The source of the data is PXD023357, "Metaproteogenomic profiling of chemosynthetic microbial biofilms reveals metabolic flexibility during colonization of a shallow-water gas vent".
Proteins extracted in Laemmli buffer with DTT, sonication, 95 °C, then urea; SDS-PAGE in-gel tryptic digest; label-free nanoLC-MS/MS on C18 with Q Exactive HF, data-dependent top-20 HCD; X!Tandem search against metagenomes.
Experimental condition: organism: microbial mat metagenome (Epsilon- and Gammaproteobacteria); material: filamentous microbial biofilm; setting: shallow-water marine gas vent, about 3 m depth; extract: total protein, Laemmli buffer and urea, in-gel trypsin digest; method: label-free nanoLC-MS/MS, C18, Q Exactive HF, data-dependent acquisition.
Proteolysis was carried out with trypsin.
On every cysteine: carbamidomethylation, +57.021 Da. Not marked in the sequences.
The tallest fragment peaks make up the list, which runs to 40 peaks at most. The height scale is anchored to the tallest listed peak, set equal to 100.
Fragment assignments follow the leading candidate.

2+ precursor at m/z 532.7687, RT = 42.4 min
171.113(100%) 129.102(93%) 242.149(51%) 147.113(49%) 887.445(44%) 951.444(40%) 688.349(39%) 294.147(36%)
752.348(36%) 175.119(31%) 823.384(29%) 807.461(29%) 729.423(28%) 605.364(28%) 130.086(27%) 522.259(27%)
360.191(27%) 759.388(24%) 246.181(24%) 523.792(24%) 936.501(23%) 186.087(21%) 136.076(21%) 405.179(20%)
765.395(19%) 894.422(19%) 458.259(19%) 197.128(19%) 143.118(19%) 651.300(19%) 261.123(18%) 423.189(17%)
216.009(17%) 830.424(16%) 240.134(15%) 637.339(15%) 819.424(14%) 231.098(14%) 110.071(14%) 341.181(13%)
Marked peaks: y1-H2O = 129.102 | y1-NH3 = 130.086 | a2 = 143.118 | y1 = 147.113 | b2 = 171.113 | int(TE) = 231.098 | b3 = 242.149 | y2 = 294.147 | y3-H2O = 405.179 | y3 = 423.189 | y4-CH4SO = 458.259 | y4 = 522.259 | y5 = 651.300 | y6-CH4SO = 688.349 | y6 = 752.348 | y7-CH4SO = 759.388 | y7 = 823.384 | y8-CH4SO = 830.424 | y9-CH4SO = 887.445 | y8 = 894.422 | y9 = 951.444
Rank 1: LGAATEVEM(+15.99)K
Probability: 99%
Calculated monoisotopic mass: 1063.5220 Da
Precursor error: +0.8 ppm
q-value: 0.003
Precursor neutral mass: 1063.523 Da
Order not fixed by the main ion series: none